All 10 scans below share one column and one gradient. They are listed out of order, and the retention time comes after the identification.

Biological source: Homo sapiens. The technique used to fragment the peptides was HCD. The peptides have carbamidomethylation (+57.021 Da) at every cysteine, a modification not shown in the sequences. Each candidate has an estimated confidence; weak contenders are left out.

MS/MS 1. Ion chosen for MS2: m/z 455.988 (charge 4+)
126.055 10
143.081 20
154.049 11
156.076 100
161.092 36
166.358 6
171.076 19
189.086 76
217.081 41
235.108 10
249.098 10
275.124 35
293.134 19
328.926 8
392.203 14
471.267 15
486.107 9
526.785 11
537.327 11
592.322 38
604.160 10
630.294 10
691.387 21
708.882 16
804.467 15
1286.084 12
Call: STSESFIQHIVSLVHH (confidence 0.99)
Fragment matches:
126.055 10 ?
143.081 20 ?
154.049 11 ?
156.076 100 y1
161.092 36 a2
166.358 6 ?
171.076 19 b2-H2O
189.086 76 b2
217.081 41 internal SE
235.108 10 internal SF
249.098 10 ?
275.124 35 y2-H2O
293.134 19 y2
328.926 8 ?
392.203 14 y3
471.267 15 y8^2
486.107 9 ?
526.785 11 y9-NH3^2
537.327 11 ?
592.322 38 y5
604.160 10 ?
630.294 10 ?
691.387 21 y6
708.882 16 y12^2
804.467 15 y7
1286.084 12 ?
Retention time: 163.2 min

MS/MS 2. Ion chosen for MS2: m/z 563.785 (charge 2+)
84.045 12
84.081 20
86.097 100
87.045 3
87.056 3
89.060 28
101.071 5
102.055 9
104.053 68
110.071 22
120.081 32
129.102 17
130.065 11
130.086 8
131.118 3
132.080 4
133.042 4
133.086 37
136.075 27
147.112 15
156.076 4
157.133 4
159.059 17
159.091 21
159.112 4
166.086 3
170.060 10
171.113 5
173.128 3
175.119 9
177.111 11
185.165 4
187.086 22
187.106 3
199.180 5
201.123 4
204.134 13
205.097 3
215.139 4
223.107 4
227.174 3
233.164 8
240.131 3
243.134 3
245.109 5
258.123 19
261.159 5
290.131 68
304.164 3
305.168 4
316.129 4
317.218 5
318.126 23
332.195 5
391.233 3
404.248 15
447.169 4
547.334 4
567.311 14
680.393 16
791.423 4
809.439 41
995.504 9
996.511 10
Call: MWEIYSLGK (confidence 0.99)
Fragment matches:
84.045 12 imm. E-H2O
84.081 20 imm. K-NH3
86.097 100 imm. L/I
87.045 3 ?
87.056 3 ?
89.060 28 ?
101.071 5 ?
102.055 9 imm. E
104.053 68 imm. M
110.071 22 ?
120.081 32 ?
129.102 17 y1-H2O
130.065 11 ?
130.086 8 y1-NH3
131.118 3 ?
132.080 4 ?
133.042 4 ?
133.086 37 ?
136.075 27 imm. Y
147.112 15 y1
156.076 4 ?
157.133 4 ?
159.059 17 ?
159.091 21 imm. W
159.112 4 ?
166.086 3 ?
170.060 10 ?
171.113 5 internal LG
173.128 3 internal SL-CO
175.119 9 ?
177.111 11 ?
185.165 4 ?
187.086 22 ?
187.106 3 y2-NH3
199.180 5 ?
201.123 4 internal SL
204.134 13 y2
205.097 3 ?
215.139 4 internal EI-CO
223.107 4 ?
227.174 3 ?
233.164 8 ?
240.131 3 ?
243.134 3 internal EI
245.109 5 ?
258.123 19 ?
261.159 5 ?
290.131 68 a2
304.164 3 ?
305.168 4 ?
316.129 4 internal WE
317.218 5 y3
318.126 23 b2
332.195 5 ?
391.233 3 ?
404.248 15 y4
447.169 4 b3
547.334 4 ?
567.311 14 y5
680.393 16 y6
791.423 4 y7-H2O
809.439 41 y7
995.504 9 ?
996.511 10 ?
Retention time: 110.7 min

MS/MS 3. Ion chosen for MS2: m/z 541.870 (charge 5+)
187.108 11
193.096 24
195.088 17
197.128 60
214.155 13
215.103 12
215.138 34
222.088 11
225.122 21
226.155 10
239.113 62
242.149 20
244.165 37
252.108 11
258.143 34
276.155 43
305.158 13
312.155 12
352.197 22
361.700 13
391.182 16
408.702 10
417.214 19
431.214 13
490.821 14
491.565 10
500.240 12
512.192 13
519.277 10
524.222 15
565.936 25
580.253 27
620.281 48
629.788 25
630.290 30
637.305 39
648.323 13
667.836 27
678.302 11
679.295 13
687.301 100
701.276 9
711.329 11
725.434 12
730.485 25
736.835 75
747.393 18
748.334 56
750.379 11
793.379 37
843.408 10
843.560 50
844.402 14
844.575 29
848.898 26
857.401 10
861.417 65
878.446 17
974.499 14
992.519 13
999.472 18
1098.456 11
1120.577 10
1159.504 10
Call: ELSANHNILQIVDVCHDVEKDEK (confidence 0.99)
Fragment matches:
187.108 11 internal VD-CO
193.096 24 ?
195.088 17 ?
197.128 60 ?
214.155 13 internal LQ-CO
215.103 12 internal VD
215.138 34 a2
222.088 11 ?
225.122 21 b2-H2O
226.155 10 ?
239.113 62 ?
242.149 20 internal LQ
244.165 37 ?
252.108 11 internal NH
258.143 34 y2-H2O
276.155 43 y2
305.158 13 ?
312.155 12 b3-H2O
352.197 22 ?
361.700 13 ?
391.182 16 y3
408.702 10 ?
417.214 19 ?
431.214 13 b8-H2O^2
490.821 14 ?
491.565 10 y12^3
500.240 12 y8^2
512.192 13 internal DVCH
519.277 10 y4
524.222 15 ?
565.936 25 ?
580.253 27 y9^2
620.281 48 ?
629.788 25 y10^2
630.290 30 y10^2 M+1
637.305 39 ?
648.323 13 y5
667.836 27 ?
678.302 11 y11-H2O^2
679.295 13 ?
687.301 100 y11^2
701.276 9 ?
711.329 11 ?
725.434 12 ?
730.485 25 ?
736.835 75 y12^2
747.393 18 y6
748.334 56 b7-H2O
750.379 11 ?
793.379 37 y13^2
843.408 10 ?
843.560 50 ?
844.402 14 y7-H2O
844.575 29 ?
848.898 26 y14-NH3^2
857.401 10 y14^2
861.417 65 b8-H2O
878.446 17 ?
974.499 14 b9-H2O
992.519 13 b9
999.472 18 y8
1098.456 11 ?
1120.577 10 b10
1159.504 10 y9
Retention time: 96.0 min

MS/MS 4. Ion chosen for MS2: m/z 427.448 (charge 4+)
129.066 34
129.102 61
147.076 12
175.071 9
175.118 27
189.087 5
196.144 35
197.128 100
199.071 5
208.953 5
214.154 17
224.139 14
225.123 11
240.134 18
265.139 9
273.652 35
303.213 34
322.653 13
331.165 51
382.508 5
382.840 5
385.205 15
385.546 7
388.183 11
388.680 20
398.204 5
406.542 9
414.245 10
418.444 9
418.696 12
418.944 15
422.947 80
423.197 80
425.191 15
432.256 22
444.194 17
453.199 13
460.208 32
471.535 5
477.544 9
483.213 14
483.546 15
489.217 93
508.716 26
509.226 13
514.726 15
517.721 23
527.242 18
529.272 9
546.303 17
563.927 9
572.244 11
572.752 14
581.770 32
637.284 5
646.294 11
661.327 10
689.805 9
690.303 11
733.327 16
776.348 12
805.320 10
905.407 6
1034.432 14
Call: QISSEKEEDDNEKR (confidence 0.90)
Fragment matches:
129.066 34 ?
129.102 61 ?
147.076 12 internal SS-CO
175.071 9 internal SS
175.118 27 y1
189.087 5 ?
196.144 35 ?
197.128 100 ?
199.071 5 ?
208.953 5 ?
214.154 17 a2
224.139 14 b2-H2O
225.123 11 b2-NH3
240.134 18 ?
265.139 9 y4-NH3^2
273.652 35 y4^2
303.213 34 y2
322.653 13 y5-NH3^2
331.165 51 y5^2
382.508 5 ?
382.840 5 ?
385.205 15 ?
385.546 7 ?
388.183 11 y9^3
388.680 20 y6^2
398.204 5 b4-H2O
406.542 9 ?
414.245 10 y3-H2O
418.444 9 ?
418.696 12 ?
418.944 15 ?
422.947 80 prec-H2O^4
423.197 80 prec-NH3^4
425.191 15 ?
432.256 22 y3
444.194 17 y7-H2O^2
453.199 13 y7^2
460.208 32 y11^3
471.535 5 ?
477.544 9 ?
483.213 14 ?
483.546 15 ?
489.217 93 y12^3
508.716 26 y8-H2O^2
509.226 13 ?
514.726 15 b9-H2O^2
517.721 23 y8^2
527.242 18 b5-H2O
529.272 9 y4-NH3
546.303 17 y4
563.927 9 ?
572.244 11 b10-H2O^2
572.752 14 ?
581.770 32 y9^2
637.284 5 y10-H2O^2
646.294 11 y10^2
661.327 10 y5
689.805 9 y11^2
690.303 11 y11^2 M+1
733.327 16 y12^2
776.348 12 y6
805.320 10 ?
905.407 6 y7
1034.432 14 y8
Retention time: 7.6 min

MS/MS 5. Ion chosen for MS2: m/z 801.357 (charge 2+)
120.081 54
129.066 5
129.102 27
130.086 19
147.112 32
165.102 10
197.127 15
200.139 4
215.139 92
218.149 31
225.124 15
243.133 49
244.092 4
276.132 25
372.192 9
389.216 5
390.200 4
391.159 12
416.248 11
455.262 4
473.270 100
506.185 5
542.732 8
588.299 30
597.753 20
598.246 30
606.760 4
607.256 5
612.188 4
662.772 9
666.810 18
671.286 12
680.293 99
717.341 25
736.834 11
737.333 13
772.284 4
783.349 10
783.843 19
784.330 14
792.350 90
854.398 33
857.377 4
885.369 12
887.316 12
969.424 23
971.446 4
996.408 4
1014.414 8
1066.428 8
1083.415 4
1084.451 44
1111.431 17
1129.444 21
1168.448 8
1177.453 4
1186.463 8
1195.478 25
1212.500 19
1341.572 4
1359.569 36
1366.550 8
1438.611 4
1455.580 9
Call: EIFQDN[+0.9840]HEDGPTAK (confidence 0.99)
Fragment matches:
120.081 54 imm. F
129.066 5 ?
129.102 27 y1-H2O
130.086 19 y1-NH3
147.112 32 y1
165.102 10 ?
197.127 15 ?
200.139 4 y2-H2O
215.139 92 a2
218.149 31 y2
225.124 15 b2-H2O
243.133 49 b2
244.092 4 internal QD
276.132 25 internal FQ
372.192 9 b3-H2O
389.216 5 internal IFQ
390.200 4 b3
391.159 12 internal FQD
416.248 11 y4
455.262 4 y5-H2O
473.270 100 y5
506.185 5 internal FQDN[+0.9840]
542.732 8 y10^2
588.299 30 y6
597.753 20 y11-H2O^2
598.246 30 y11-NH3^2
606.760 4 y11^2
607.256 5 y11^2 M+1
612.188 4 ?
662.772 9 ?
666.810 18 ?
671.286 12 y12-H2O^2
680.293 99 y12^2
717.341 25 y7
736.834 11 y13^2
737.333 13 y13^2 M+1
772.284 4 ?
783.349 10 ?
783.843 19 ?
784.330 14 ?
792.350 90 prec-H2O^2
854.398 33 y8
857.377 4 a7
885.369 12 b7
887.316 12 ?
969.424 23 y9
971.446 4 ?
996.408 4 b8-H2O
1014.414 8 b8
1066.428 8 ?
1083.415 4 ?
1084.451 44 y10
1111.431 17 b9-H2O
1129.444 21 b9
1168.448 8 b10-H2O
1177.453 4 ?
1186.463 8 b10
1195.478 25 y11-NH3
1212.500 19 y11
1341.572 4 y12-H2O
1359.569 36 y12
1366.550 8 b12-H2O
1438.611 4 ?
1455.580 9 ?
Retention time: 23.0 min

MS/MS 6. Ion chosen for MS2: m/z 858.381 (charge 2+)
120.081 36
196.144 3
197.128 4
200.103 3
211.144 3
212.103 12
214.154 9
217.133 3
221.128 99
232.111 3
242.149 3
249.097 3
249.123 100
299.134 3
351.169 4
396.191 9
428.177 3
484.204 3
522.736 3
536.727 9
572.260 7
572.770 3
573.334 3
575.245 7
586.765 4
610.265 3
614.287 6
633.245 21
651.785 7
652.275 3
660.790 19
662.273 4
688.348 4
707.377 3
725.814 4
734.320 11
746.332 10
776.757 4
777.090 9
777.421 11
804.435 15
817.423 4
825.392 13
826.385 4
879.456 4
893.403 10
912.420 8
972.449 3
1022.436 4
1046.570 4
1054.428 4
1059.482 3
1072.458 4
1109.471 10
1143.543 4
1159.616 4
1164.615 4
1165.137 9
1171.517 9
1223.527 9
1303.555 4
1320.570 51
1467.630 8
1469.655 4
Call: TFFPNSEFLHSCVM (confidence 0.99)
Fragment matches:
120.081 36 imm. F
196.144 3 ?
197.128 4 ?
200.103 3 ?
211.144 3 ?
212.103 12 internal PN
214.154 9 ?
217.133 3 ?
221.128 99 a2
232.111 3 ?
242.149 3 ?
249.097 3 ?
249.123 100 b2
299.134 3 internal PNS
351.169 4 ?
396.191 9 b3
428.177 3 internal PNSE
484.204 3 ?
522.736 3 ?
536.727 9 ?
572.260 7 ?
572.770 3 ?
573.334 3 ?
575.245 7 internal PNSEF
586.765 4 ?
610.265 3 ?
614.287 6 ?
633.245 21 y5
651.785 7 y11-H2O^2
652.275 3 y11-NH3^2
660.790 19 y11^2
662.273 4 ?
688.348 4 ?
707.377 3 ?
725.814 4 b12-NH3^2
734.320 11 b12^2
746.332 10 y6
776.757 4 ?
777.090 9 ?
777.421 11 ?
804.435 15 ?
817.423 4 ?
825.392 13 ?
826.385 4 ?
879.456 4 ?
893.403 10 y7
912.420 8 ?
972.449 3 ?
1022.436 4 y8
1046.570 4 ?
1054.428 4 ?
1059.482 3 ?
1072.458 4 ?
1109.471 10 y9
1143.543 4 ?
1159.616 4 ?
1164.615 4 ?
1165.137 9 ?
1171.517 9 ?
1223.527 9 y10
1303.555 4 y11-NH3
1320.570 51 y11
1467.630 8 b12
1469.655 4 ?
Retention time: 152.8 min

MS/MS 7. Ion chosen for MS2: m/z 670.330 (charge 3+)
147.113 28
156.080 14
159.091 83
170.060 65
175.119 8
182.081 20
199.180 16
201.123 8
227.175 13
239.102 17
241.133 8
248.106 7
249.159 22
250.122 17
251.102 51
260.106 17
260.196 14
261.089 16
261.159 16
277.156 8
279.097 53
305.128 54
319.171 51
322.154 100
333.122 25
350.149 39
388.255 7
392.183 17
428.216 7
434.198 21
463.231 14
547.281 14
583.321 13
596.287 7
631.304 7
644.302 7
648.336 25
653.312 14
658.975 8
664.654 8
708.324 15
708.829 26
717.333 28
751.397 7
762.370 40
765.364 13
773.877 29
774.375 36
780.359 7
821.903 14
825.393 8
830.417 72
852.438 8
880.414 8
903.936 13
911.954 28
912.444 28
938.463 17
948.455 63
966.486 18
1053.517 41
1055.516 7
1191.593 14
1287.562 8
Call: WYLIENHSNTSFEQLK (confidence 0.99)
Fragment matches:
147.113 28 y1
156.080 14 ?
159.091 83 imm. W
170.060 65 ?
175.119 8 ?
182.081 20 ?
199.180 16 internal LI-CO
201.123 8 ?
227.175 13 internal LI
239.102 17 ?
241.133 8 ?
248.106 7 ?
249.159 22 internal YL-CO
250.122 17 ?
251.102 51 ?
260.106 17 ?
260.196 14 y2
261.089 16 ?
261.159 16 ?
277.156 8 internal YL
279.097 53 ?
305.128 54 ?
319.171 51 ?
322.154 100 a2
333.122 25 ?
350.149 39 b2
388.255 7 y3
392.183 17 ?
428.216 7 ?
434.198 21 ?
463.231 14 b3
547.281 14 ?
583.321 13 ?
596.287 7 ?
631.304 7 ?
644.302 7 y11-NH3^2
648.336 25 ?
653.312 14 ?
658.975 8 ?
664.654 8 prec-NH3^3
708.324 15 y12-H2O^2
708.829 26 y12-H2O^2 M+1
717.333 28 y12^2
751.397 7 y6
762.370 40 ?
765.364 13 y13-NH3^2
773.877 29 y13^2
774.375 36 y13^2 M+1
780.359 7 ?
821.903 14 y14-NH3^2
825.393 8 ?
830.417 72 y14^2
852.438 8 y7
880.414 8 ?
903.936 13 ?
911.954 28 y15^2
912.444 28 ?
938.463 17 ?
948.455 63 ?
966.486 18 y8
1053.517 41 y9
1055.516 7 ?
1191.593 14 ?
1287.562 8 ?
Retention time: 101.0 min

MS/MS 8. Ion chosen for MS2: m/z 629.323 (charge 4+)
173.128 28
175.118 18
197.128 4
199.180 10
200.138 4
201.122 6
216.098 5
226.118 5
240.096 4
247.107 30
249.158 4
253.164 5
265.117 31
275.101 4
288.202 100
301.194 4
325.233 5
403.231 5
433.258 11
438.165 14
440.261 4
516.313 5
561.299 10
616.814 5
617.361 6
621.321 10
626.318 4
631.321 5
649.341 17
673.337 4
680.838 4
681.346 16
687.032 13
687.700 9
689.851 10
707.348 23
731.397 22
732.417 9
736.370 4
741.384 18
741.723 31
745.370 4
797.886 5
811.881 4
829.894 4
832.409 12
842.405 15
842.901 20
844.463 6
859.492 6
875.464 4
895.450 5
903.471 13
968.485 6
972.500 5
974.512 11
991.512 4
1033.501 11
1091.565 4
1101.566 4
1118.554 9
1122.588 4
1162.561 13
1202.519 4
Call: EYYLRPVSQQEFDKNTLDLR (confidence 0.99)
Fragment matches:
173.128 28 ?
175.118 18 y1
197.128 4 internal PV
199.180 10 ?
200.138 4 ?
201.122 6 ?
216.098 5 internal SQ
226.118 5 ?
240.096 4 ?
247.107 30 ?
249.158 4 ?
253.164 5 ?
265.117 31 a2
275.101 4 b2-H2O
288.202 100 y2
301.194 4 ?
325.233 5 ?
403.231 5 y3
433.258 11 ?
438.165 14 b3-H2O
440.261 4 internal RPVS
516.313 5 y4
561.299 10 y9^2
616.814 5 y10-H2O^2
617.361 6 y5
621.321 10 ?
626.318 4 ?
631.321 5 ?
649.341 17 y16^3
673.337 4 ?
680.838 4 y11-H2O^2
681.346 16 y11-NH3^2
687.032 13 y17^3
687.700 9 ?
689.851 10 y11^2
707.348 23 b5-H2O
731.397 22 y6
732.417 9 ?
736.370 4 ?
741.384 18 y18^3
741.723 31 y18^3 M+1
745.370 4 y12-NH3^2
797.886 5 ?
811.881 4 ?
829.894 4 ?
832.409 12 ?
842.405 15 ?
842.901 20 ?
844.463 6 ?
859.492 6 y7
875.464 4 ?
895.450 5 y15^2
903.471 13 b7-H2O
968.485 6 ?
972.500 5 ?
974.512 11 y8
991.512 4 ?
1033.501 11 ?
1091.565 4 ?
1101.566 4 ?
1118.554 9 b9-H2O
1122.588 4 ?
1162.561 13 ?
1202.519 4 ?
Retention time: 96.0 min

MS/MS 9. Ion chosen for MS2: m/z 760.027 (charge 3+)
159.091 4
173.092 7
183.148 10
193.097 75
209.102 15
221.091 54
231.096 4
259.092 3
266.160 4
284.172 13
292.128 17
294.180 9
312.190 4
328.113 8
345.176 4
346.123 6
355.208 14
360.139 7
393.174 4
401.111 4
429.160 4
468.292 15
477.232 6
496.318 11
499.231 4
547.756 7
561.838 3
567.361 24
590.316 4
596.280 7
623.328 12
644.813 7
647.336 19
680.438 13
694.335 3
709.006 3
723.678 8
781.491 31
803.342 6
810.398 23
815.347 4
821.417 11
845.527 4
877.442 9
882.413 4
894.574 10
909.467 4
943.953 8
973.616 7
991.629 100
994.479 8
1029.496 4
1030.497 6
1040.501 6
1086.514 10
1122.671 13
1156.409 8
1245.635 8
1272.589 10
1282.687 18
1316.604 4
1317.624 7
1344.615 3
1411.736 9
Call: GYATDETEECMPLTIVLAHK (confidence 0.99)
Fragment matches:
159.091 4 ?
173.092 7 internal AT
183.148 10 ?
193.097 75 a2
209.102 15 internal AH
221.091 54 b2
231.096 4 internal ET
259.092 3 internal EE
266.160 4 y2-H2O
284.172 13 y2
292.128 17 b3
294.180 9 internal PLT-H2O
312.190 4 internal PLT
328.113 8 internal TDE-H2O
345.176 4 ?
346.123 6 internal TDE
355.208 14 y3
360.139 7 internal ETE
393.174 4 b4
401.111 4 ?
429.160 4 ?
468.292 15 y4
477.232 6 ?
496.318 11 y9^2
499.231 4 ?
547.756 7 ?
561.838 3 y10^2
567.361 24 y5
590.316 4 ?
596.280 7 ?
623.328 12 ?
644.813 7 ?
647.336 19 ?
680.438 13 y6
694.335 3 ?
709.006 3 ?
723.678 8 ?
781.491 31 y7
803.342 6 ?
810.398 23 ?
815.347 4 ?
821.417 11 y14^2
845.527 4 ?
877.442 9 ?
882.413 4 ?
894.574 10 y8
909.467 4 ?
943.953 8 ?
973.616 7 y9-H2O
991.629 100 y9
994.479 8 ?
1029.496 4 y18^2
1030.497 6 ?
1040.501 6 ?
1086.514 10 ?
1122.671 13 y10
1156.409 8 b10
1245.635 8 ?
1272.589 10 ?
1282.687 18 y11
1316.604 4 ?
1317.624 7 ?
1344.615 3 ?
1411.736 9 y12
Retention time: 132.9 min

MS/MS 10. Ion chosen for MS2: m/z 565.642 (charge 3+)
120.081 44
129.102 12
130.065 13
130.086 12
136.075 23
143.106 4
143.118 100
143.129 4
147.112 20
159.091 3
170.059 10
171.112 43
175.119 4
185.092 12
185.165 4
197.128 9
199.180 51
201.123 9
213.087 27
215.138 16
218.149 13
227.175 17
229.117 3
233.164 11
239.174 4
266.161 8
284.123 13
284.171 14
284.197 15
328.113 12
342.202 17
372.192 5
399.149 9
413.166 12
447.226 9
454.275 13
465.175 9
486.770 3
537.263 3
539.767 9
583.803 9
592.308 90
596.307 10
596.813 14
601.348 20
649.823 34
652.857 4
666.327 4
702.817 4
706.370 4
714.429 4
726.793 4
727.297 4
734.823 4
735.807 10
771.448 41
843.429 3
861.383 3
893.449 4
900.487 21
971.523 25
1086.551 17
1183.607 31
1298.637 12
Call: AVILDPDAEGLFGLHK (confidence 0.99)
Fragment matches:
120.081 44 imm. F
129.102 12 y1-H2O
130.065 13 ?
130.086 12 y1-NH3
136.075 23 ?
143.106 4 ?
143.118 100 a2
143.129 4 ?
147.112 20 y1
159.091 3 ?
170.059 10 ?
171.112 43 b2
175.119 4 ?
185.092 12 internal DP-CO
185.165 4 ?
197.128 9 ?
199.180 51 internal IL-CO
201.123 9 internal LD-CO
213.087 27 internal DP
215.138 16 ?
218.149 13 ?
227.175 17 internal IL
229.117 3 internal LD
233.164 11 ?
239.174 4 ?
266.161 8 y2-H2O
284.123 13 internal PDA
284.171 14 y2
284.197 15 b3
328.113 12 internal DPD
342.202 17 internal ILD
372.192 5 ?
399.149 9 internal DPDA
413.166 12 internal PDAE
447.226 9 internal EGLF
454.275 13 y4
465.175 9 ?
486.770 3 ?
537.263 3 ?
539.767 9 ?
583.803 9 ?
592.308 90 y11^2
596.307 10 ?
596.813 14 ?
601.348 20 y5
649.823 34 y12^2
652.857 4 ?
666.327 4 ?
702.817 4 ?
706.370 4 y13^2
714.429 4 y6
726.793 4 ?
727.297 4 ?
734.823 4 ?
735.807 10 ?
771.448 41 y7
843.429 3 ?
861.383 3 ?
893.449 4 ?
900.487 21 y8
971.523 25 y9
1086.551 17 y10
1183.607 31 y11
1298.637 12 ?
Retention time: 136.8 min